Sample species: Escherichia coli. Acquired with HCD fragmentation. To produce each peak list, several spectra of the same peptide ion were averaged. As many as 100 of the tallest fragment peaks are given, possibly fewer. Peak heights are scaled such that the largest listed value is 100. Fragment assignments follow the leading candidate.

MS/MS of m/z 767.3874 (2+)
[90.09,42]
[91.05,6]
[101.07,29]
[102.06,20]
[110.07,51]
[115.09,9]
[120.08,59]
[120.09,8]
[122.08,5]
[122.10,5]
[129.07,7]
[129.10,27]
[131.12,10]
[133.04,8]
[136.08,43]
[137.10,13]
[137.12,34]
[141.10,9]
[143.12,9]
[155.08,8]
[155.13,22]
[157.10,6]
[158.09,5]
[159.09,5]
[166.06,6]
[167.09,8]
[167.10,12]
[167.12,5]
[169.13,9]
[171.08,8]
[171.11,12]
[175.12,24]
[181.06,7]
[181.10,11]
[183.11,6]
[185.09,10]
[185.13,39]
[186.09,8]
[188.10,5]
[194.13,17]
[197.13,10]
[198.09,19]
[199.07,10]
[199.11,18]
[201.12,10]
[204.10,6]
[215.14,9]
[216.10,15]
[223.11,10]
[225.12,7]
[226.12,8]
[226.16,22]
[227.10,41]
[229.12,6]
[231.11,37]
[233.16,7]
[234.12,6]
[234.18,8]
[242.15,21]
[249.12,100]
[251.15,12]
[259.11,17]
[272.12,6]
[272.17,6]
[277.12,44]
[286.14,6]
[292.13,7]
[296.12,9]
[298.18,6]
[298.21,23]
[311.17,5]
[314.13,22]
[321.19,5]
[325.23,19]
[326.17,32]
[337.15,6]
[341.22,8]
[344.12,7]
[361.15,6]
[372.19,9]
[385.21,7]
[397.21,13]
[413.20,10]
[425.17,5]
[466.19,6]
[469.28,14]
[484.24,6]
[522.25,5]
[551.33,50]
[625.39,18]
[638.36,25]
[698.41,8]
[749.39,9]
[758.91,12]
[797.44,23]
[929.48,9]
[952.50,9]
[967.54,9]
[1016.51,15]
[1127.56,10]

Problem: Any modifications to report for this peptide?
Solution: Yes: a heavy SILAC label on K13.

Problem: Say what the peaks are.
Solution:
m/z 101.07: Q immonium
m/z 102.06: a1
m/z 120.08: F immonium
m/z 136.08: Y immonium
m/z 137.12: y1-18
m/z 155.13: y1
m/z 226.16: y2
m/z 249.12: a2
m/z 259.11: b2-18
m/z 277.12: b2
m/z 296.12: internal-SPE-18
m/z 311.17: y6-17^2+
m/z 314.13: internal-SPE
m/z 325.23: y3
m/z 326.17: internal-PEV
m/z 372.19: b3-18
m/z 397.21: internal-PEVA
m/z 413.20: internal-SPEV
m/z 466.19: internal-SYQS
m/z 551.33: y5
m/z 638.36: y6
m/z 749.39: y7-17
m/z 929.48: y8
m/z 1016.51: y9

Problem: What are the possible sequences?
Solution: EFLQSYQSPEVAK[+8.0142]
Probability correct: 99%

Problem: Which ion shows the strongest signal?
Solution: m/z 249.12 is labelled a2, which refers to the first 2 residues (EF), charge 1+, minus CO.

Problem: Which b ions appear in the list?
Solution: b2.

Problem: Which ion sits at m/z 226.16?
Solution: The signal at m/z 226.16 corresponds to y2, namely the last 2 residues (AK), charge 1+.